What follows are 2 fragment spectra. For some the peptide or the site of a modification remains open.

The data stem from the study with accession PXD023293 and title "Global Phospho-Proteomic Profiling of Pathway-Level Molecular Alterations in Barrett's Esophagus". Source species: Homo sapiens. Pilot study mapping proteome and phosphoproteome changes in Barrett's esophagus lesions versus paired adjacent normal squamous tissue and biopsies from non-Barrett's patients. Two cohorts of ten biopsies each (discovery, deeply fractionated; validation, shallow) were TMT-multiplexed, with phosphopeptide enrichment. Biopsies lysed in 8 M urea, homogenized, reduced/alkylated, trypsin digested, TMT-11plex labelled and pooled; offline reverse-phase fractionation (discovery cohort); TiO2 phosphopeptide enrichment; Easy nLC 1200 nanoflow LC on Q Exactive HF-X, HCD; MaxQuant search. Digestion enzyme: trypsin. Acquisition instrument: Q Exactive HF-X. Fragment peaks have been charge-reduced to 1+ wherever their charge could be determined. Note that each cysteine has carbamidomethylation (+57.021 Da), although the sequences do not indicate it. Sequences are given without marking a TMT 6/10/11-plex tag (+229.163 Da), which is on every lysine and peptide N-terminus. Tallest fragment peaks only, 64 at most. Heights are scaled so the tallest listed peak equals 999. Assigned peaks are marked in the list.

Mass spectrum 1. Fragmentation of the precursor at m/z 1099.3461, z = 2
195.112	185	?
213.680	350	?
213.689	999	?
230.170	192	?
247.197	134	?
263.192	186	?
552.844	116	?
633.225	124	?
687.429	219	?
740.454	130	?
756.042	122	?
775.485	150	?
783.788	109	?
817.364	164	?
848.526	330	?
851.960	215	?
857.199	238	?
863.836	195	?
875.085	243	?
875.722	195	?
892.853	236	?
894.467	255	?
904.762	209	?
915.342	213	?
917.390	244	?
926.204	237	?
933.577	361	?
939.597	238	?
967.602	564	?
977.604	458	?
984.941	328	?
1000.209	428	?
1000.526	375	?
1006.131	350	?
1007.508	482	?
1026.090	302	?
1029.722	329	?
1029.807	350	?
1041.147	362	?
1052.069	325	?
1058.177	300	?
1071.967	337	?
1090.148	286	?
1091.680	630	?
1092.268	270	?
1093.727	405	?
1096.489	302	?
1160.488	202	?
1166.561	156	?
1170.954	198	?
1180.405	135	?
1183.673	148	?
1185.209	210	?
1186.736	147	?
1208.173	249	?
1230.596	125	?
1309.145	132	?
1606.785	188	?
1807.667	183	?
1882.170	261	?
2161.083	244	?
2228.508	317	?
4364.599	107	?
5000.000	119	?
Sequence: no peptide assigned

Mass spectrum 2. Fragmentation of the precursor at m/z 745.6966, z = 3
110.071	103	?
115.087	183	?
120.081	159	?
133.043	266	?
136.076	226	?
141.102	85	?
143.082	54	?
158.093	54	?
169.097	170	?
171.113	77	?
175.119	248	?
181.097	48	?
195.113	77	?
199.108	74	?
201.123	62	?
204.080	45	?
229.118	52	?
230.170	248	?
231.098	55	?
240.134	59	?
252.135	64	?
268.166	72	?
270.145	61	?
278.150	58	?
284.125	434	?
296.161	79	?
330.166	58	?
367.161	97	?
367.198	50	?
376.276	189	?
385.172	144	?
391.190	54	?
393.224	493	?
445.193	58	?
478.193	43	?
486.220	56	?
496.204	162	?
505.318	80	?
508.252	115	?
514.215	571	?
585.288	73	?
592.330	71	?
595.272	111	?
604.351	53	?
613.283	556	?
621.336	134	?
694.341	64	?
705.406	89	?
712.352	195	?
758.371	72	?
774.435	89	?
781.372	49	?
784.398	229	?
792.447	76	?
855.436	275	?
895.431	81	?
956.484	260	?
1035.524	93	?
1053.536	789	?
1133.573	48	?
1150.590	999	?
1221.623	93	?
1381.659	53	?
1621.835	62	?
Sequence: none found